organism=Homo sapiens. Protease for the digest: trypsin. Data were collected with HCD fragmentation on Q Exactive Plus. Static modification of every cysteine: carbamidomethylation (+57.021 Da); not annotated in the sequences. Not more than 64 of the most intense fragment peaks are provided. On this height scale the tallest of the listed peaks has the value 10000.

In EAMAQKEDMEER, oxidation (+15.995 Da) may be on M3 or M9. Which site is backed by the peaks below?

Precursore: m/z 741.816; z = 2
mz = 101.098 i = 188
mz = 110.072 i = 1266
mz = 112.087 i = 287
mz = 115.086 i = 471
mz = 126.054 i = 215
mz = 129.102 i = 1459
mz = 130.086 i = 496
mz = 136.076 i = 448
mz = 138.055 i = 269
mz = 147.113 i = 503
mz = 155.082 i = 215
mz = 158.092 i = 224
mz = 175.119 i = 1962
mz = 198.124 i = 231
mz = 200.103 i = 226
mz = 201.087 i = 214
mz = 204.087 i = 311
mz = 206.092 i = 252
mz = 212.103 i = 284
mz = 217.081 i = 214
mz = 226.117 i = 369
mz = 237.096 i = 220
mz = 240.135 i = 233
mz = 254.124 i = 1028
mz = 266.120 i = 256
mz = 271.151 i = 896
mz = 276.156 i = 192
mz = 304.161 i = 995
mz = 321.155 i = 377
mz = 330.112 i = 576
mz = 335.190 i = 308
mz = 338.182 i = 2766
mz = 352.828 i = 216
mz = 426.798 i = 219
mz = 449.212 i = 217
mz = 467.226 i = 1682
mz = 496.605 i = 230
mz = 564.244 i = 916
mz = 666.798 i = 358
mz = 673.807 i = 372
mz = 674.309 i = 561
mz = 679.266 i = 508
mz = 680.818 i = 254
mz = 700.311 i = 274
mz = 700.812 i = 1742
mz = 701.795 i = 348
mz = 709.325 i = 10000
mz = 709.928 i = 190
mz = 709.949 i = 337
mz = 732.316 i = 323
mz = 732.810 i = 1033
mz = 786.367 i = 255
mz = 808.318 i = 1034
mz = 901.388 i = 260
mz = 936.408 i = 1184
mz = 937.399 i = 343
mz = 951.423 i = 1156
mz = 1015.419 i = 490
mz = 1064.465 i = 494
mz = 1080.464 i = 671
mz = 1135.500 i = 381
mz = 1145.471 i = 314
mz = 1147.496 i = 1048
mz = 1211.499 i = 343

Supporting ion data: y4+ at 564.244, y6+ at 808.318 and y7+ at 936.408. Fit: M3, not M9. Result: site M3, EAM(+15.99)AQKEDMEER.

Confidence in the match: confident
Fragment annotation: imm(R-NH3) 112.087, y1-NH3+ 158.092, y1+ 175.119, b2+ 201.087, y2+ 304.161, b3-H2O+ 330.112, y4+ 564.244, y5+ 679.266, precursor-H2O++ 732.810, y6+ 808.318, y7+ 936.408, y8+ 1064.465, y9+ 1135.500